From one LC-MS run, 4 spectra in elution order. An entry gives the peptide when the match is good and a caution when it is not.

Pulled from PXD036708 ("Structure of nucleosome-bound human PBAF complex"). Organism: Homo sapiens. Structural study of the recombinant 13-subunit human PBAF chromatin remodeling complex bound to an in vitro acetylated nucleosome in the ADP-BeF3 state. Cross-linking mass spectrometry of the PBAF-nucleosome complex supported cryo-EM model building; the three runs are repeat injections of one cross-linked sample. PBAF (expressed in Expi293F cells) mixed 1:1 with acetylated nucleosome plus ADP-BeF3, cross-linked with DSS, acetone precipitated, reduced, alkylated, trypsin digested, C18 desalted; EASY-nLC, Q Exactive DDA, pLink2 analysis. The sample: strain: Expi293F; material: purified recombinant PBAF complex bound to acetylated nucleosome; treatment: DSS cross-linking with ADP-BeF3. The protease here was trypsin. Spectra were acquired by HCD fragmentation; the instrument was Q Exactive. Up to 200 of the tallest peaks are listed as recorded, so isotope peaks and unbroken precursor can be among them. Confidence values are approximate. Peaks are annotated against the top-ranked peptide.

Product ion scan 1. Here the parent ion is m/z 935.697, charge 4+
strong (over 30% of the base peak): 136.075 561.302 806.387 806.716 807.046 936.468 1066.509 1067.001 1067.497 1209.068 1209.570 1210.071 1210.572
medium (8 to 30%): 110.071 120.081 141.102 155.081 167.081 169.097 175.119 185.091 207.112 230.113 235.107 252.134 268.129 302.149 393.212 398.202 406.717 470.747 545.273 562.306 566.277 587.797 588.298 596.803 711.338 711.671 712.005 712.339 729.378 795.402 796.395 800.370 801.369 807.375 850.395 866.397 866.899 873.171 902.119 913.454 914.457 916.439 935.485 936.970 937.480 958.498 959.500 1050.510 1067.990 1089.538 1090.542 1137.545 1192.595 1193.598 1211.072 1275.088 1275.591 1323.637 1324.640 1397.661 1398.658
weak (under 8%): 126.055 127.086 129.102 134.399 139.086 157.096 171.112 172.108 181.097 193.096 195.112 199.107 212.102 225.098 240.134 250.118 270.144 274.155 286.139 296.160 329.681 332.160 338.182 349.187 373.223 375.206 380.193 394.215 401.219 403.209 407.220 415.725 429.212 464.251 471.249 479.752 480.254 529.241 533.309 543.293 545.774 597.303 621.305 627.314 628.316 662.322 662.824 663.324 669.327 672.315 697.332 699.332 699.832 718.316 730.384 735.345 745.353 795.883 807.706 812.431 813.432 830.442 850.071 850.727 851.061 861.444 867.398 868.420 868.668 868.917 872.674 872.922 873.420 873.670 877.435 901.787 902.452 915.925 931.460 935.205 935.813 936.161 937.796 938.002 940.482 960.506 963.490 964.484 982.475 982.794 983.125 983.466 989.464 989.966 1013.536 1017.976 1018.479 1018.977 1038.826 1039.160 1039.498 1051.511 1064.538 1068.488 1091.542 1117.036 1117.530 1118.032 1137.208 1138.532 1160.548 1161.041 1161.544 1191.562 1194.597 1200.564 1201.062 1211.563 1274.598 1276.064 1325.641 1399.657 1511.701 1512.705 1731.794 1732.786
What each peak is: 175.119 is y1+, 338.182 is y2+, 800.370 is y6+, 913.454 is y7+, 1050.510 is y8+, 1137.545 is y9+, 1397.661 is y11+, 699.332 is y11++, 1511.701 is y12+, 1731.794 is y14+, 866.397 is y14++, 915.925 is y15++, 989.464 is y16++, 1017.976 is y17++, 1066.509 is y18++, 711.338 is y18+++, 1117.036 is y19++, 1160.548 is y20++, 1209.068 is y21++, 806.387 is y21+++, 1274.598 is y22++, 850.071 is y22+++, 235.107 is b2+, 332.160 is b3+, 429.212 is b4+, 627.314 is b6+, 795.402 is b8+, 963.490 is b10+, 1064.538 is b11+, 1192.595 is b12+, 1323.637 is b13+, 1200.564 is y21-NH3++, 207.112 is a2+, 401.219 is a4+, 127.086 is internal-PG-CO, 129.102 is internal-VG-CO, 141.102 is internal-AP-CO, 155.081 is internal-PG, 157.096 is internal-VG, 167.081 is internal-PS-H2O, 169.097 is internal-AP, 171.112 is internal-PT-CO, 181.097 is internal-PT-H2O, 185.091 is internal-PS, 195.112 is internal-PP, 199.107 is internal-PT, 212.102 is internal-NP, 225.098 is internal-SH, 230.113 is internal-TQ, 240.134 is internal-APA, 252.134 is internal-TPA-H2O, 268.129 is internal-PST-H2O, 270.144 is internal-TPA, 286.139 is internal-PST, 296.160 is internal-PPT, 302.149 is internal-PGF, 393.212 is internal-PPPT, 398.202 is internal-PATQ, 464.251 is internal-PPTPA, 529.241 is internal-PATQM, 561.302 is internal-PPPTPA, 621.305 is internal-PGFVGY, 110.071 is imm H, 120.081 is imm F, 136.075 is imm Y, 394.215 is internal-PPPT 13C, 562.306 is internal-PPPTPA 13C, 628.316 is b6+ 13C, 699.832 is y11++ 13C, 711.671 is y18+++ 13C, 712.005 is y18+++ 13C2, 712.339 is y18+++ 13C3, 801.369 is y6+ 13C, 806.716 is y21+++ 13C, 807.046 is y21+++ 13C2, 807.375 is y21+++ 13C3, 866.899 is y14++ 13C, 867.398 is y14++ 13C2, 914.457 is y7+ 13C, 989.966 is y16++ 13C, 1018.479 is y17++ 13C, 1018.977 is y17++ 13C2, 1051.511 is y8+ 13C, 1067.001 is y18++ 13C, 1067.497 is y18++ 13C2, 1067.990 is y18++ 13C3, 1117.530 is y19++ 13C, 1118.032 is y19++ 13C2, 1161.041 is y20++ 13C, 1161.544 is y20++ 13C2, 1193.598 is b12+ 13C, 1194.597 is b12+ 13C2, 1201.062 is y21-NH3++ 13C, 1209.570 is y21++ 13C, 1210.071 is y21++ 13C2, 1210.572 is y21++ 13C3, 1324.640 is b13+ 13C, 1325.641 is b13+ 13C2, 1398.658 is y11+ 13C, 1399.657 is y11+ 13C2, 1512.705 is y12+ 13C, 1732.786 is y14+ 13C
Top candidate: YAPPPTPAPATQMPSTPGFVGYNPYSHLAYNNYR
Estimated probability: 99%
Calculated mass: 3738.7566 Da

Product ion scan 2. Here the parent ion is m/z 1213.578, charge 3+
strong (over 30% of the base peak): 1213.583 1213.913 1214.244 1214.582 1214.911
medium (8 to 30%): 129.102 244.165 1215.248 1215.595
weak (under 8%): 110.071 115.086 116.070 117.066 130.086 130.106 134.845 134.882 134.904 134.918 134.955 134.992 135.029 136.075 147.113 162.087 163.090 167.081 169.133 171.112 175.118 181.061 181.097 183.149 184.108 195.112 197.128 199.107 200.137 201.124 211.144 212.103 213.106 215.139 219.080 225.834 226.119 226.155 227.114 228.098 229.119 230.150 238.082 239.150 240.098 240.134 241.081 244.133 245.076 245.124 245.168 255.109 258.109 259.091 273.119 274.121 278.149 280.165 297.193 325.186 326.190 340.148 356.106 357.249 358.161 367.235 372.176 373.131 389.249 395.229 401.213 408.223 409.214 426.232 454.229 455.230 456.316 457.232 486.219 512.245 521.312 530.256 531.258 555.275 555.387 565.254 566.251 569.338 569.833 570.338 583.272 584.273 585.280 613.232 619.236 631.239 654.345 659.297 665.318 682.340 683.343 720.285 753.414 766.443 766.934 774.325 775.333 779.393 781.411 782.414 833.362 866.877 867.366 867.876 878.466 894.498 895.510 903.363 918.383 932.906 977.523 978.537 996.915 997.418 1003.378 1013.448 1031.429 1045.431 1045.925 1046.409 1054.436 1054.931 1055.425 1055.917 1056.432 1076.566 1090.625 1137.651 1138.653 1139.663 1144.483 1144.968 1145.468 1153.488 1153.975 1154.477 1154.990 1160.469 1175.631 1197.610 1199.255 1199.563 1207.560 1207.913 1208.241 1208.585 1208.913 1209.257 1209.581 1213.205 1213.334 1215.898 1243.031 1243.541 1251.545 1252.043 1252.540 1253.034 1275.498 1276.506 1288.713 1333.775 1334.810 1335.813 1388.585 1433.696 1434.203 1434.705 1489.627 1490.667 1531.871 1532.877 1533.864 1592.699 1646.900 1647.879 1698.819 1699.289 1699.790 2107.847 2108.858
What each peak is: 147.113 is y1+, 244.165 is y2+, 357.249 is y3+, 456.316 is y4+, 555.387 is y5+, 1137.651 is y10+, 1333.775 is y12+, 1531.871 is y14+, 766.443 is y14++, 1646.900 is y15+, 273.119 is b2+, 401.213 is b3+, 530.256 is b4+, 659.297 is b5+, 774.325 is b6+, 903.363 is b7+, 1031.429 is b8+, 1160.469 is b9+, 1275.498 is b10+, 1388.585 is b11+, 1489.627 is b12+, 866.877 is b14++, 996.915 is b16++, 2107.847 is b17+, 1054.436 is b17++, 1153.488 is b19++, 1251.545 is b21++, 129.102 is y1-H2O+, 130.086 is y1-NH3+, 226.155 is y2-H2O+, 255.109 is b2-H2O+, 512.245 is b4-H2O+, 1045.431 is b17-H2O++, 1144.483 is b19-H2O++, 1144.968 is b19-NH3++, 1243.031 is b21-NH3++, 117.066 is a1+, 245.124 is a2+, 1207.913 is parent-NH3+++, 1213.583 is parent+++, 325.186 is internal-PNI, 340.148 is internal-EDL-H2O, 358.161 is internal-EDL, 372.176 is internal-IEE, 395.229 is internal-PTPV, 408.223 is internal-PVPN, 454.229 is internal-PNIE, 457.232 is internal-EEVV, 486.219 is internal-QEDL, 521.312 is internal-PVPNI, 583.272 is internal-PNIEE, 682.340 is internal-PNIEEV, 130.106 is y1-H2O+ 13C, 245.168 is y2+ 13C, 274.121 is b2+ 13C, 326.190 is internal-PNI 13C, 455.230 is internal-PNIE 13C, 531.258 is b4+ 13C, 584.273 is internal-PNIEE 13C, 585.280 is internal-PNIEE 13C2, 683.343 is internal-PNIEEV 13C, 775.333 is b6+ 13C, 997.418 is b16++ 13C, 1045.925 is b17-H2O++ 13C, 1054.931 is b17++ 13C, 1055.425 is b17++ 13C2, 1138.653 is y10+ 13C, 1139.663 is y10+ 13C2, 1145.468 is b19-NH3++ 13C, 1208.241 is parent-NH3+++ 13C, 1208.585 is parent-NH3+++ 13C2, 1208.913 is parent-NH3+++ 13C3, 1213.913 is parent+++ 13C, 1214.244 is parent+++ 13C2, 1214.582 is parent+++ 13C3, 1243.541 is b21-NH3++ 13C, 1252.043 is b21++ 13C, 1252.540 is b21++ 13C2, 1253.034 is b21++ 13C3, 1276.506 is b10+ 13C, 1532.877 is y14+ 13C, 2108.858 is b17+ 13C
Top candidate: (cam)-SQKEEDEQEDLTKDMEDPTPVPNIEEVVLPK
Estimated probability: 70%

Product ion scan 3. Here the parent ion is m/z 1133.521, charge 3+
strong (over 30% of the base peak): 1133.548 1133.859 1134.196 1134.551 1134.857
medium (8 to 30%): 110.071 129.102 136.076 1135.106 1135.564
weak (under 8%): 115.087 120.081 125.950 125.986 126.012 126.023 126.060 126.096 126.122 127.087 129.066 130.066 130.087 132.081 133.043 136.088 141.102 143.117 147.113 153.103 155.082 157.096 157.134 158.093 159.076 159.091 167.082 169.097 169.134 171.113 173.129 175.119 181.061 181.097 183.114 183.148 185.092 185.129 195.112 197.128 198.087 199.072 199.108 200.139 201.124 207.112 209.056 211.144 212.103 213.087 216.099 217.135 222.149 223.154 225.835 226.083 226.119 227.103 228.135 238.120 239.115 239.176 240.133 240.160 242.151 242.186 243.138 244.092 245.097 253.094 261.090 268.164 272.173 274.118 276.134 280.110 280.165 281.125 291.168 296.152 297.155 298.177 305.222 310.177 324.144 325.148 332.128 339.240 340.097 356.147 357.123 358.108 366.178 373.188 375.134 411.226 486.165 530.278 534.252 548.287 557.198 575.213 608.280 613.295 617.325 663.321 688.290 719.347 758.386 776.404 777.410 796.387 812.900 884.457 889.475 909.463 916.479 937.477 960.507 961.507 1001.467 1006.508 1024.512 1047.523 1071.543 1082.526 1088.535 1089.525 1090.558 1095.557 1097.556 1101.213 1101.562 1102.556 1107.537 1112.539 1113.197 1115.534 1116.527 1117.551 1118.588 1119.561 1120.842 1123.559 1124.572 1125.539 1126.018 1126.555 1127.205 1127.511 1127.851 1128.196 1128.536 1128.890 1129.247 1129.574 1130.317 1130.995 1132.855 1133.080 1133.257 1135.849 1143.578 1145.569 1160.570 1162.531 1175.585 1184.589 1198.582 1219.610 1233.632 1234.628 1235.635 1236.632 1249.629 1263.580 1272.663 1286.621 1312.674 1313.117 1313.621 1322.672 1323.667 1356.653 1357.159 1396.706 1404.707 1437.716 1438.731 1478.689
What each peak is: 147.113 is y1+, 310.177 is y2+, 411.226 is y3+, 548.287 is y4+, 663.321 is y5+, 776.404 is y6+, 889.475 is y7+, 960.507 is y8+, 1235.635 is y10+, 1322.672 is y11+, 1437.716 is y12+, 719.347 is y12++, 244.092 is b2+, 375.134 is b3+, 575.213 is b5+, 688.290 is b6+, 129.102 is y1-H2O+, 130.087 is y1-NH3+, 530.278 is y4-H2O+, 758.386 is y6-H2O+, 1071.543 is y9-NH3+, 226.083 is b2-H2O+, 357.123 is b3-H2O+, 358.108 is b3-NH3+, 486.165 is b4-H2O+, 557.198 is b5-H2O+, 1095.557 is b10-H2O+, 216.099 is a2+, 1127.511 is parent-H2O+++, 1127.851 is parent-NH3+++, 280.165 is internal-ISP-H2O, 298.177 is internal-ISP, 332.128 is internal-MEA, 339.240 is internal-PLK, 366.178 is internal-LDH, 110.071 is imm H, 120.081 is imm F, 136.076 is imm Y, 159.091 is imm W, 245.097 is b2+ 13C, 777.410 is y6+ 13C, 961.507 is y8+ 13C, 1236.632 is y10+ 13C, 1323.667 is y11+ 13C, 1438.731 is y12+ 13C
Top candidate: ENMEAISPLKN(deam)GM(ox)VEDWDSFQAILDHTYK
Estimated probability: 85%
Calculated mass: 3397.5483 Da

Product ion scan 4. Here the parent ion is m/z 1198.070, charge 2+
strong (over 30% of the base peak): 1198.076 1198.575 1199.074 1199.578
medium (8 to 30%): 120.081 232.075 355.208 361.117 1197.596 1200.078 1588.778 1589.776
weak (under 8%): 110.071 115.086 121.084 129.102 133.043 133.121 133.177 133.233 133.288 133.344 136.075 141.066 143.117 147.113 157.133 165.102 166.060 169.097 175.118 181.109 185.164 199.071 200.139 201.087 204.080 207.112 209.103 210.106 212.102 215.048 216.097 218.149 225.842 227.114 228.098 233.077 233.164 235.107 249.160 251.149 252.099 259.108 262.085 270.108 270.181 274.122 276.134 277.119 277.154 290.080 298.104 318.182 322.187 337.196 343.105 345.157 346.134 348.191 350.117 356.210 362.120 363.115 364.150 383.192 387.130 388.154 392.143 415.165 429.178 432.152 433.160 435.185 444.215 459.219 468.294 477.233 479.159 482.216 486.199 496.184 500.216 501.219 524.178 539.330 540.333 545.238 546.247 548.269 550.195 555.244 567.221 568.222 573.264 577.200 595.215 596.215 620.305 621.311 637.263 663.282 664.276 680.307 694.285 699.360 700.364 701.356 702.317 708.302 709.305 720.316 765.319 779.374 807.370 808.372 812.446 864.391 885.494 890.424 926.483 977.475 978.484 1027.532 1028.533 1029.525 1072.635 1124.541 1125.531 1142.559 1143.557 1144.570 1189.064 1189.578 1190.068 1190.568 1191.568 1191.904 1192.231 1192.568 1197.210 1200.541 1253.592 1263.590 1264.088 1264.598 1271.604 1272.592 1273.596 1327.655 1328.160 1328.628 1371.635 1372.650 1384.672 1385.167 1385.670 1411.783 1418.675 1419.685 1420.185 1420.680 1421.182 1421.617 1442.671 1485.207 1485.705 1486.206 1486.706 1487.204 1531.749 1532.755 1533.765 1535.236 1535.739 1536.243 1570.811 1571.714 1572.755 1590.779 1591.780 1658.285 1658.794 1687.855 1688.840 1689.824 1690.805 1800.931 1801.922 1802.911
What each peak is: 147.113 is y1+, 218.149 is y2+, 355.208 is y3+, 468.294 is y4+, 539.330 is y5+, 699.360 is y6+, 812.446 is y7+, 926.483 is y8+, 1027.532 is y9+, 1142.559 is y10+, 1271.604 is y11+, 1418.675 is y12+, 1531.749 is y13+, 1588.778 is y14+, 1687.855 is y15+, 1800.931 is y16+, 232.075 is b2+, 361.117 is b3+, 432.152 is b4+, 595.215 is b5+, 708.302 is b6+, 807.370 is b7+, 864.391 is b8+, 977.475 is b9+, 1124.541 is b10+, 1253.592 is b11+, 129.102 is y1-H2O+, 200.139 is y2-H2O+, 337.196 is y3-H2O+, 1125.531 is y10-NH3+, 343.105 is b3-H2O+, 577.200 is b5-H2O+, 204.080 is a2+, 567.221 is a5+, 680.307 is a6+, 779.374 is a7+, 1189.064 is parent-H2O++, 1198.076 is parent++, 181.109 is internal-HA-CO, 201.087 is internal-EA, 207.112 is internal-AY-CO, 209.103 is internal-HA, 216.097 is internal-TN, 235.107 is internal-AY, 249.160 is internal-YL-CO, 251.149 is internal-IH, 259.108 is internal-FE-H2O, 262.085 is internal-C(cam)E-CO, 270.181 is internal-LVG, 274.122 is internal-LC(cam), 277.119 is internal-FE, 277.154 is internal-YL, 290.080 is internal-C(cam)E, 318.182 is internal-GLF, 322.187 is internal-AIH, 345.157 is internal-LC(cam)A, 348.191 is internal-AYL, 364.150 is internal-EAY, 392.143 is internal-FED, 477.233 is internal-EAYL, 482.216 is internal-C(cam)AIH, 524.178 is internal-C(cam)EAY, 110.071 is imm H, 120.081 is imm F, 133.043 is imm C(cam), 136.075 is imm Y, 121.084 is imm F 13C, 210.106 is internal-HA 13C, 233.077 is b2+ 13C, 356.210 is y3+ 13C, 362.120 is b3+ 13C, 433.160 is b4+ 13C, 540.333 is y5+ 13C, 568.222 is a5+ 13C, 596.215 is b5+ 13C, 700.364 is y6+ 13C, 709.305 is b6+ 13C, 808.372 is b7+ 13C, 978.484 is b9+ 13C, 1028.533 is y9+ 13C, 1143.557 is y10+ 13C, 1144.570 is y10+ 13C2, 1198.575 is parent++ 13C, 1199.074 is parent++ 13C2, 1199.578 is parent++ 13C3, 1419.685 is y12+ 13C, 1420.680 is y12+ 13C2, 1532.755 is y13+ 13C, 1533.765 is y13+ 13C2, 1589.776 is y14+ 13C, 1590.779 is y14+ 13C2, 1591.780 is y14+ 13C3, 1801.922 is y16+ 13C, 1802.911 is y16+ 13C2
Top candidate: AC(cam)EAYLVGLFEDTNLC(cam)AIHAK
Estimated probability: 99%
Calculated mass: 2394.1348 Da